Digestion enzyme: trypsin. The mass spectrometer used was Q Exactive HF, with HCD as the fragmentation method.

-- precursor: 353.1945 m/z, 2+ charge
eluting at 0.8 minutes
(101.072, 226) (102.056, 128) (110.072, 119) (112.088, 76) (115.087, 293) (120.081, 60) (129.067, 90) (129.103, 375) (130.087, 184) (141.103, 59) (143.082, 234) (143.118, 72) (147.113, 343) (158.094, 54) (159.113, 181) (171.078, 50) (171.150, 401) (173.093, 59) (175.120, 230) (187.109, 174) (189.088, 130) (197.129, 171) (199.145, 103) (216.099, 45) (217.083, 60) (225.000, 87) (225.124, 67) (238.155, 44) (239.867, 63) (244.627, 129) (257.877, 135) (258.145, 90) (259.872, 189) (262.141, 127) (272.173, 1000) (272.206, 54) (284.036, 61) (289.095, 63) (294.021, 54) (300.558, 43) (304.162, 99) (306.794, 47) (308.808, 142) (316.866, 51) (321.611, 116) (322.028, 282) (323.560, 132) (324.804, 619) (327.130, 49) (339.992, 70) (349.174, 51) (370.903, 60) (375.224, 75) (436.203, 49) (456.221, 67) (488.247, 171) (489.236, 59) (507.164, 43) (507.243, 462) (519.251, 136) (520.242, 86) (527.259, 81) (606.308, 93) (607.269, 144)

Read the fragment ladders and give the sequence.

The neutral mass calculated from the precursor m/z 353.1945 and charge 2+ is 704.374 Da.

y-ion ladder, read starting at the C-terminus, from H2O plus a proton (19.018):
y1 147.113: +128.095 = K
y2 262.141: +115.028 = D
y3 349.174: +87.033 = S
y4 436.203: +87.029 = S
y5 507.243: +71.040 = A
y6 606.308: +99.065 = V
Difference between MH+ and the last y ion: 99.07 = V

So the match is VVASSDK, and its mass works out to 704.370 Da.

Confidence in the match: near certain, 99%
What each peak is: y1 at 147.113, y2 at 262.141, y3 at 349.174, y4 at 436.203, y5 at 507.243, y6 at 606.308, b2 at 199.145, y1-H2O at 129.103, y1-NH3 at 130.087, y5-H2O at 489.236, a2 at 171.150, internal-VAS at 258.145